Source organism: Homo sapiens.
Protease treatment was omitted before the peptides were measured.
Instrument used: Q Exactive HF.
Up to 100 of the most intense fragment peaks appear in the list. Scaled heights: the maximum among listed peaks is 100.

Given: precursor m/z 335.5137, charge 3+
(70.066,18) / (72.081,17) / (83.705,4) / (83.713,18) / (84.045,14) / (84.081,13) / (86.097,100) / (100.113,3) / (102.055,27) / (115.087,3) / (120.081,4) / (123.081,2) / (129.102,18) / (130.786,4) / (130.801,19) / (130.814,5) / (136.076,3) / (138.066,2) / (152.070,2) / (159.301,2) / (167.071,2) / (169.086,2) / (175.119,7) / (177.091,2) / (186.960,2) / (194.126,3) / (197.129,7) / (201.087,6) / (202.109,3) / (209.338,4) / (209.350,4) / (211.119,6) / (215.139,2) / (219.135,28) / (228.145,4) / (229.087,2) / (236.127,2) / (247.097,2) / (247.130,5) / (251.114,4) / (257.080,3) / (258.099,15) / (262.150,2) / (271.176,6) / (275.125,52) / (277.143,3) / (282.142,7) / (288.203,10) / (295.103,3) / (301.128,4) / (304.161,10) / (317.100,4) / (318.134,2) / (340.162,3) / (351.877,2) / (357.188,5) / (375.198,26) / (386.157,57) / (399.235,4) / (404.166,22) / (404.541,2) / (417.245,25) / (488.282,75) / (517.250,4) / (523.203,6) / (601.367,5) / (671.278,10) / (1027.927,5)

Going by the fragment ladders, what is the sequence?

The precursor has m/z 335.5137 and charge 3+, which gives a neutral mass of 1003.519 Da.

y-ion series, C-terminus onward, starting at 19.018 (water plus a proton):
y2 288.203: +269.185 = a gap that fits L/I + R (order open)
y3 417.245: +129.042 = E
y4 488.282: +71.037 = A
y5 601.367: +113.085 = L/I
Subtracting the last y ion from MH+: 403.16 = a stretch that the mass alone does not identify

The b ions, taken from the N-terminus, build up from a proton (1.007):
b2 275.125: +274.118 = maybe H + H
b3 404.166: +129.041 = E
b4 517.250: +113.084 = L/I

Combined: <274.118>ELAE<269.185>. These steps give only the mass of each gap. Any L could be I.

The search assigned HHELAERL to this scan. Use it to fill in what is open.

274.118 = HH (calculated 274.118)
269.185 = RL (calculated 269.185)
Calculated mass 1003.520 Da; observed 1003.519 Da.

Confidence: 0.99
Assignments:
84.045 E-H2O immonium
86.097 L/I immonium
102.055 E immonium
138.066 b2++
201.087 int AE
247.130 a2+
271.176 y2-NH3+
275.125 b2+
288.203 y2+
357.188 int AER
386.157 b3-H2O+
399.235 y3-H2O+
404.166 b3+
417.245 y3+
488.282 y4+
517.250 b4+
601.367 y5+